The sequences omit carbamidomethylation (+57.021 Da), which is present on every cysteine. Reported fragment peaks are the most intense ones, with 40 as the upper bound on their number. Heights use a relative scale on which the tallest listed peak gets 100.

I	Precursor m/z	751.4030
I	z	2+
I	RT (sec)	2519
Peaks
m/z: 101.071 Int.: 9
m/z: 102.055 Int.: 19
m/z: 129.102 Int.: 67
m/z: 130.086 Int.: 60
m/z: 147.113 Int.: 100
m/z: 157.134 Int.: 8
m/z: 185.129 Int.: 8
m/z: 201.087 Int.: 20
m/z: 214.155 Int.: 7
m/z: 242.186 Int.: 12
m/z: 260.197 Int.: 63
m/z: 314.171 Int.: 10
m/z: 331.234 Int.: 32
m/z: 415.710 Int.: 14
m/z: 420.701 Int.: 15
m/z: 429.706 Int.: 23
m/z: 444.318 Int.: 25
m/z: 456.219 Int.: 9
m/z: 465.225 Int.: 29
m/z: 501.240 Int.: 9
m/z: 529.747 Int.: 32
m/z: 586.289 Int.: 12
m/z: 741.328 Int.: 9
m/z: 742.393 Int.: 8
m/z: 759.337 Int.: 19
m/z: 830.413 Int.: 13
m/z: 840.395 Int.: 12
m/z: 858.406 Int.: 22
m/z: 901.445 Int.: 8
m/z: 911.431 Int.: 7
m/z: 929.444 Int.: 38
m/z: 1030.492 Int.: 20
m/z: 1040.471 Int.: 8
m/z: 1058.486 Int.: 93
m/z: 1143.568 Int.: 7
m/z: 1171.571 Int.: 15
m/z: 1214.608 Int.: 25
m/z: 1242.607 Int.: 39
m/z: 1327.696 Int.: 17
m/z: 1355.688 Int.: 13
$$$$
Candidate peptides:
1) ESQRSGNVAELALK: 99%
Elemental formula: C62H108N20O23 | Monoisotopic mass: 1500.7896 Da | Precursor error: +1.2 ppm | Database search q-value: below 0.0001 | Protein's organism: Mus musculus | Order not shown by the fragments: E1-R4, S5-N7
Ions assigned: y1 147.113, b10 1058.486, y1-H2O 129.102, y2 260.197, y1-NH3 130.086, b12 1242.607, b9 929.444, y3 331.234, b10++ 529.747, b9++ 465.225, a12 1214.608, y4 444.318, b8++ 429.706, b8 858.406, internal AE 201.087, a10 1030.492, a1 102.055, b7 759.337, a13 1327.696, b11 1171.571, b8-H2O++ 420.701, a8 830.413, b13 1355.688, b8-H2O 840.395, b11++ 586.289, y2-H2O 242.186, internal AEL 314.171, b7-H2O 741.328, b9-H2O++ 456.219, immonium Q 101.071, b4 501.240, a9 901.445, internal LA 185.129, internal LA-CO 157.134, b10-H2O 1040.471, precursor-H2O++ 742.393, a11 1143.568, b9-H2O 911.431

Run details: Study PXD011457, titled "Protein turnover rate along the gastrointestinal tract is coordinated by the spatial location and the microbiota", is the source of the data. Sample organism: Mus musculus. Conditions of this sample: fraction: SAX fraction pH 11. Digestion protease: trypsin. The fragments were produced by HCD.